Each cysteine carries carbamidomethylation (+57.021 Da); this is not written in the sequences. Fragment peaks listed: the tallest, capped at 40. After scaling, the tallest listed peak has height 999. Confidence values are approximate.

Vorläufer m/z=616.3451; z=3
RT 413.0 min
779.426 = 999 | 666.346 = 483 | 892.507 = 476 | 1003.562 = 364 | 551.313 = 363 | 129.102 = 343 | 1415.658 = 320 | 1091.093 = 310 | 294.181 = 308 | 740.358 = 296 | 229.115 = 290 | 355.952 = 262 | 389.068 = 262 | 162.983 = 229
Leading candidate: VESVDLALQILDGSLFK (confidence 0.90)
PTMs: none; Calculated mass: 1846.0088 Da; Matched intensity: 68%; Bonds covered: 6 of 16; From protein: 17S U2 SnRNP complex component HTATSF1 (TRIADDRAFT_63946, B3RY41); Position in protein: 192-208; Measured neutral mass: 1846.013 Da
Annotation: 294.181 y2+, 551.313 y5+, 666.346 y6+, 779.426 y7+, 892.507 y8+, 229.115 b2+, 129.102 y1-H2O+, 1003.562 y9-NH3+

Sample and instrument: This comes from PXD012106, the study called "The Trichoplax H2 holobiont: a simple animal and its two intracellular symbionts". organism=Trichoplax sp. H2. Sample conditions: material: whole animals. Cleavage enzyme: trypsin. Fragmentation by HCD; spectra measured on Q Exactive.